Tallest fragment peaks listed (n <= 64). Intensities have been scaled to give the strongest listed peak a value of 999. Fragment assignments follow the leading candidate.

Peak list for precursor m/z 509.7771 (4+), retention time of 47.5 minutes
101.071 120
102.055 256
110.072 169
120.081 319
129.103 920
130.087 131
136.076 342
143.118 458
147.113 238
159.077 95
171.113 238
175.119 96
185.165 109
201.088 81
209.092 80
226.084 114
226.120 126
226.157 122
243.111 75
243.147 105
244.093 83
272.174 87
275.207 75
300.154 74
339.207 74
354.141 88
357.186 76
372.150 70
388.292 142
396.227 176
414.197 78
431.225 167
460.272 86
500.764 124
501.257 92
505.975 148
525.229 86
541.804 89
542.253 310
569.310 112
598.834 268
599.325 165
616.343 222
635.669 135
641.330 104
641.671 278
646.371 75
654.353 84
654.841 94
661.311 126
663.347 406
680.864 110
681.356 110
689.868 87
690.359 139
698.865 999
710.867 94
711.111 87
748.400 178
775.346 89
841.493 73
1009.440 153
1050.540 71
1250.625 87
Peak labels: y1 +K 147.113, y2 +K 275.207, y3 +L 388.292, y7++ 460.272, y8++ +Y 541.804, y9++ +N 598.834, b2 +AV 171.113, b3 +E 300.154, b4 +N 414.197, b5 +Q 542.253, b6 +V 641.330, y1-H2O 129.103, y1-NH3 130.087, y10-NH3++ 654.353, y11-NH3++ 689.868, b5-NH3 525.229, a2 143.118, int(ENQ-H2O) 354.141, int(ENQ) 372.150, Imm-Q 101.071, Imm-E 102.055, Imm-Y 136.076
Rank 1: AVENQVAKNYYRPDLKK
Estimated probability: 99%
Next best: n/a
Modifications: none | Calculated monoisotopic mass: 2035.0851 Da | Mass error: -2.8 ppm | Residues whose order the peaks leave open: A1-V2, A7-K8, Y11-D14

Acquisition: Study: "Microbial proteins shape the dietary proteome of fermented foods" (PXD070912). Conditions of this sample: material: tempeh; extract: SDS lysate, S-Trap tryptic peptides. The protein sample was treated with trypsin for digestion. Peptides were fragmented with HCD and the spectra were recorded on Orbitrap Exploris 480.